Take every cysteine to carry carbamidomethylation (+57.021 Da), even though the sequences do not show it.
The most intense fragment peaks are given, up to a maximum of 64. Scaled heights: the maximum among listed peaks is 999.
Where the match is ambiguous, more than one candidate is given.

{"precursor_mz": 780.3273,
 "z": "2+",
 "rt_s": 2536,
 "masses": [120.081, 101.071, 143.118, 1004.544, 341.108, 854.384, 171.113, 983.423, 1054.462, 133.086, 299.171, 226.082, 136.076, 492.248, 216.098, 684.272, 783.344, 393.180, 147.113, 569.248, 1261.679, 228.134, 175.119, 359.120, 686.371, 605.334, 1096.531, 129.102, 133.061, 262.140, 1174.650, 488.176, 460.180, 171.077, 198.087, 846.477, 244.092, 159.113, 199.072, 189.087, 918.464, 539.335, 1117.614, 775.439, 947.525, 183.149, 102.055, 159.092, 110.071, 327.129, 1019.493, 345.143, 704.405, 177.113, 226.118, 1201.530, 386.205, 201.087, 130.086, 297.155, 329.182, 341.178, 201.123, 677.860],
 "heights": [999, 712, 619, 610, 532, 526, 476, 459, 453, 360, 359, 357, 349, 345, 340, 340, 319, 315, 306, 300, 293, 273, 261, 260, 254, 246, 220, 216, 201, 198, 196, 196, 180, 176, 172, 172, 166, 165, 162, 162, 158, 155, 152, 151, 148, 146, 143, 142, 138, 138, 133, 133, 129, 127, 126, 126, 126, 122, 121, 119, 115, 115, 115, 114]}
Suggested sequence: ENDFAEAVDCFSR
Match probability: 0.99
PTMs: only the fixed ones; Molecular formula: C65H94N18O25S; Mass error: +2.7 ppm
Marked peaks:
175.119,y(1)
569.248,y(4)
684.272,y(5)
783.344,y(6)
854.384,y(7)
983.423,y(8)
1054.462,y(9)
1201.530,y(10)
244.092,b(2)
359.120,b(3)
226.082,b(2)-H2O
341.108,b(3)-H2O
488.176,b(4)-H2O
102.055,a(1)
216.098,a(2)
120.081,imm F
Further peaks fit a co-eluting peptide: AVQSGLGTAAVIVMDK, 2+, precursor 780.43. Ions: y(1) 147.113, b(2) 171.113, y(2) 262.140, b(3) 299.171, b(4) 386.205, y(3) 393.180, y(4) 492.248, y(5) 605.334, y(6) 704.405, y(7) 775.439, y(8) 846.477, y(9) 947.525, y(10) 1004.544, y(12) 1174.650, y(13) 1261.679

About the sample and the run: This sample is of Arabidopsis thaliana origin. Digest: trypsin. Mass spectrometer: LTQ. Fragmentation method: HCD.